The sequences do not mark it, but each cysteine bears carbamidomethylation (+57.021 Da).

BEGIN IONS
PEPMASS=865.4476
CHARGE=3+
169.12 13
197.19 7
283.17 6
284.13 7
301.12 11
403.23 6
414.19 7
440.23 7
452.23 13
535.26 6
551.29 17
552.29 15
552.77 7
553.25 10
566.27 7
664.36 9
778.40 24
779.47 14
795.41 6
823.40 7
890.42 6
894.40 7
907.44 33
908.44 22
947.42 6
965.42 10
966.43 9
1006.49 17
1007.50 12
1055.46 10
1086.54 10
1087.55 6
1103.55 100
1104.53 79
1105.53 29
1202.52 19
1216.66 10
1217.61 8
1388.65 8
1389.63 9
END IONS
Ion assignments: 452.23 y3 +NYR; 551.29 y4 +V; 664.36 y5 +L; 778.40 y6 +N; 907.44 y7 +E; 1006.49 y8 +V; 1103.55 y9 +P; 552.77 y9²⁺; 1216.66 y10 +L; 1388.65 y12 +GD; 823.40 b7; 894.40 b8 +A; 965.42 b9 +A; 890.42 y7-NH3; 1086.54 y9-NH3; 947.42 b9-H2O; 535.26 a5; 779.47 y6 iso1; 908.44 y7 iso1; 1007.50 y8 iso1; 1087.55 y9-NH3 iso1; 1104.53 y9 iso1; 1217.61 y10 iso1; 1389.63 y12 iso1
First choice: VATQYLM[Oxidation]AAIQGDLPVENLVNYR (0.99)
Calculated monoisotopic mass: 2593.3210 Da
Precursor mass error: -0.0 ppm
Bond coverage: 12 of 22
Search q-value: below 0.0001
Source protein: Transketolase-like (Tery_0721, Q118C1)
Residues: 98-120
Species: Trichodesmium erythraeum

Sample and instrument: The sample originates from Trichodesmium erythraeum IMS101. Sample conditions: strain: IMS101. The protease here was trypsin. Measured on Orbitrap Fusion. Expect fragment mass errors of up to 0.5 m/z.